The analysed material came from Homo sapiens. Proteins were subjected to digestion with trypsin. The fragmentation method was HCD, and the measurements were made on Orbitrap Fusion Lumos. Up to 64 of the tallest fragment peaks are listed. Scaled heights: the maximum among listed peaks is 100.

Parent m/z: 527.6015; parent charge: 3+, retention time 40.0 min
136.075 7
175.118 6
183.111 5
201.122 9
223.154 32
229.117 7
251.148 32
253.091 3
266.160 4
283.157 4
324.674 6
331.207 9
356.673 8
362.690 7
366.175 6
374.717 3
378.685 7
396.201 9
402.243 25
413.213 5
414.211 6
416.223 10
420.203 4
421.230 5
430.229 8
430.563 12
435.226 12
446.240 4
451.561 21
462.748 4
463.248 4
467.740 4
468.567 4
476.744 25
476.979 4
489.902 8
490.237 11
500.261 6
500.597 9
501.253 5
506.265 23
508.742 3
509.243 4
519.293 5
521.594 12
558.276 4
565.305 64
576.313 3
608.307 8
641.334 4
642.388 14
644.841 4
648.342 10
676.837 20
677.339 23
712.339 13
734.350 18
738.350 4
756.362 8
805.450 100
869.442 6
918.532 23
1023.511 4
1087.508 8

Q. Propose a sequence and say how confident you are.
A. LDHKFDLM(ox)YAK(fo)R, probable

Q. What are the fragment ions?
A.
ion	m/z
y4	565.305
y3	402.243
y10 2+ iso1	677.339
precursor-CH4SO 3+	506.265
y10 3+	451.561
y10 2+	676.837
y11 2+	734.350
y5	712.339
precursor-H2O 3+	521.594
b7 2+	435.226
y11 3+ iso1	490.237
y5-CH4SO	648.342
y2	331.207
a2	201.122
y8	1087.508
b6	756.362
y5 2+	356.673
y11 3+	489.902
y9 2+	608.307
immonium Y	136.075
b2	229.117
b6 2+	378.685
y1	175.118
y5-CH4SO 2+	324.674
b7	869.442
b3	366.175
y6 2+	413.213
y8-CH4SO	1023.511
y10-CH4SO 2+	644.841
b8 2+ iso1	509.243
b6-H2O	738.350
b5	641.334
y4 2+	283.157
y9-CH4SO 2+	576.313
b8 2+	508.742